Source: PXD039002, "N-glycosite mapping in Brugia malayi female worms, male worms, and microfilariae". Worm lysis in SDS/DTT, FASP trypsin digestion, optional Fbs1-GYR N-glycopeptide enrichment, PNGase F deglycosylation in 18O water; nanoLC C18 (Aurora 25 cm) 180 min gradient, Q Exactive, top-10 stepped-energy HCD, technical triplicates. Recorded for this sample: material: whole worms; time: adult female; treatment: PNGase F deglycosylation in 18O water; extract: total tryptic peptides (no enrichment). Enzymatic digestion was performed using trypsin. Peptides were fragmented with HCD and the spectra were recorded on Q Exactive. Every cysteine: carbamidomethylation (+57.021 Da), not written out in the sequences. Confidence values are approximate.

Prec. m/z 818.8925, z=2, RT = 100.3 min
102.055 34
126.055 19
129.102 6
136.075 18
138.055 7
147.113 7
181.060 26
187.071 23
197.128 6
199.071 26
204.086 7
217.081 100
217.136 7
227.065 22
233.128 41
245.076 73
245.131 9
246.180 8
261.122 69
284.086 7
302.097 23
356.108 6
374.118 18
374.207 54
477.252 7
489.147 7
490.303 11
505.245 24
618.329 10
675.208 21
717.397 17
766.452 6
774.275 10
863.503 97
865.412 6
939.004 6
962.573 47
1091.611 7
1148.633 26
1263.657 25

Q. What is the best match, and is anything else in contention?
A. DEEDGEVPYLMLVK
How sure: 0.99

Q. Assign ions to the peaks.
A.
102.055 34 E immonium
126.055 19 unassigned
129.102 6 y1-H2O
136.075 18 Y immonium
138.055 7 unassigned
147.113 7 y1
181.060 26 unassigned
187.071 23 int(GE)
197.128 6 int(VP)
199.071 26 unassigned
204.086 7 unassigned
217.081 100 a2
217.136 7 int(LM-CO)
227.065 22 b2-H2O
233.128 41 int(PY-CO)
245.076 73 b2
245.131 9 int(LM)
246.180 8 y2
261.122 69 int(PY)
284.086 7 int(EDG-H2O)
302.097 23 int(EDG)
356.108 6 b3-H2O
374.118 18 b3
374.207 54 int(PYL)
477.252 7 unassigned
489.147 7 b4
490.303 11 y4
505.245 24 int(PYLM)
618.329 10 int(PYLML)
675.208 21 b6
717.397 17 int(PYLMLV)
766.452 6 y6
774.275 10 b7
863.503 97 y7
865.412 6 unassigned
939.004 6 unassigned
962.573 47 y8
1091.611 7 y9
1148.633 26 y10
1263.657 25 y11

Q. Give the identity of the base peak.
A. m/z 217.081: a2, the first 2 residues (DE), charge 1+, minus CO.

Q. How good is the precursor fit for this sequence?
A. The calculated m/z is 818.8924, so the error is +0.2 ppm.